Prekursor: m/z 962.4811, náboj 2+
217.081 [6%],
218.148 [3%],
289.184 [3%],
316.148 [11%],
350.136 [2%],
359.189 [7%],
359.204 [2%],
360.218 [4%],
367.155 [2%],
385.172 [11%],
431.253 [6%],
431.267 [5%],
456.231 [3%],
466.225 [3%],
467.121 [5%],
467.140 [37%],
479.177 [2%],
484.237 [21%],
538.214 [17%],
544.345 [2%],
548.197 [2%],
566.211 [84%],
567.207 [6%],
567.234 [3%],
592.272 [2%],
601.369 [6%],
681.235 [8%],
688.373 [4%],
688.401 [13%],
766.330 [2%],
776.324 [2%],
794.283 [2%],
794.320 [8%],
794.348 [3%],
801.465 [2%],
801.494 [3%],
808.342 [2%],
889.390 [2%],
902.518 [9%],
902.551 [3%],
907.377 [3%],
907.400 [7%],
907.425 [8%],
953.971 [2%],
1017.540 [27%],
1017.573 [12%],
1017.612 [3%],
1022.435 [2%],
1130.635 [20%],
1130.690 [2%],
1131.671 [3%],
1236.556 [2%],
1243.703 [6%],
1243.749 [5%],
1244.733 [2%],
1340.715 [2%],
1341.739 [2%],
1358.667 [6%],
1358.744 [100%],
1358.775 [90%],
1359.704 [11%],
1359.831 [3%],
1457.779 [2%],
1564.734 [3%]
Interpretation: SEVC[Trioxidation]VDLLDTLSGLAAAAK [good]
Elemental formula: C80H138N20O32S; Calculated monoisotopic mass: 1922.9507 Da; Precursor mass error: -1.6 ppm; Backbone bonds with an ion: 16 of 18; Neutral mass: 1922.948 Da
Marked peaks: b_2 at 217.081; y_2 at 218.148; y_3 at 289.184; b_3 at 316.148; internal-VC[Trioxidation]V at 350.136; internal-TLSG at 359.189; y_4 at 360.218; y_5 at 431.267; b_4 at 467.140; internal-EVC[Trioxidation]V at 479.177; a_5 at 538.214; y_6 at 544.345; b_5-H2O at 548.197; b_5 at 566.211; b_5 M+1 at 567.207; y_7 at 601.369; b_6 at 681.235; y_8 at 688.401; a_7 at 766.330; b_7-H2O at 776.324; b_7 at 794.320; y_9 at 801.494; b_8-H2O at 889.390; y_10 at 902.518; b_8 at 907.400; prec-NH3^2+ at 953.971; y_11 at 1017.573; b_9 at 1022.435; y_12 at 1130.635; b_11 at 1236.556; y_13 at 1243.703; y_14-H2O at 1340.715; y_14-NH3 at 1341.739; y_14 at 1358.744; y_15 at 1457.779; b_15 at 1564.734

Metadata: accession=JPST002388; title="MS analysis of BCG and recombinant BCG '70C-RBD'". Experimental condition: organism: Mycobacterium bovis BCG; medium: Sauton medium; extract: SDS-PAGE gel band, in-gel trypsin digest. The sample was digested using trypsin. MS used: TripleTOF 5600.